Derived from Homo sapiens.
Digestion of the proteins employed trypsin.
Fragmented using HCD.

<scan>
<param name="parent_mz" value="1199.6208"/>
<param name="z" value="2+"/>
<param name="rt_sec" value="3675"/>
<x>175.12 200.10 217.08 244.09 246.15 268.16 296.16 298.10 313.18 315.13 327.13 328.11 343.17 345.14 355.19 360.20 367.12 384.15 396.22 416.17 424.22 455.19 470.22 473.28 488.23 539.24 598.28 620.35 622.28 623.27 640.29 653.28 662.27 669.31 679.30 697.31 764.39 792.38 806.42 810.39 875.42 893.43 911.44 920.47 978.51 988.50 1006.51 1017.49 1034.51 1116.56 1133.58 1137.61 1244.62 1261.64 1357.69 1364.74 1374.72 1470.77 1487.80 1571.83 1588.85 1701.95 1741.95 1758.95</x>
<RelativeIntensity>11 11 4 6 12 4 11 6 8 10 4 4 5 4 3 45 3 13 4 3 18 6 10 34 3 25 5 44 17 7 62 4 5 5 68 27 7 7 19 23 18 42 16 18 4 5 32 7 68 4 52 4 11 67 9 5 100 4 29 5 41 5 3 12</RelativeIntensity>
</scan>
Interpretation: [Gln->pyro-Glu]-QLAQDTGLTILQVNNWFINAR
Estimated confidence: near certain
Competing matches: n/a
PTMs: cyclisation to pyroglutamate on the N-terminus; Mass error: -7.1 ppm; Cleavages seen: 18 of 20; Neutral mass: 2397.227 Da; Order taken from the database: Q1-A3
Explained peaks: 175.12: y1, 200.10: int AQ, 217.08: int DT, 244.09: int QD, 246.15: y2, 268.16: a3, 296.16: b3, 313.18: int LAQ, 315.13: int AQD, 327.13: int QDT-H2O, 343.17: y3-NH3, 345.14: int QDT, 360.20: y3, 396.22: a4, 416.17: int AQDT, 424.22: b4, 473.28: y4, 539.24: b5, 620.35: y5, 622.28: b6-H2O, 640.29: b6, 669.31: a7, 679.30: b7-H2O, 697.31: b7, 792.38: b8-H2O, 806.42: y6, 810.39: b8, 893.43: b9-H2O, 911.44: b9, 920.47: y7, 1006.51: b10-H2O, 1017.49: y8-NH3, 1034.51: y8, 1116.56: y9-NH3, 1133.58: y9, 1137.61: b11, 1244.62: y10-NH3, 1261.64: y10, 1357.69: y11-NH3, 1364.74: b13, 1374.72: y11, 1470.77: y12-NH3, 1487.80: y12, 1571.83: y13-NH3, 1588.85: y13, 1758.95: y15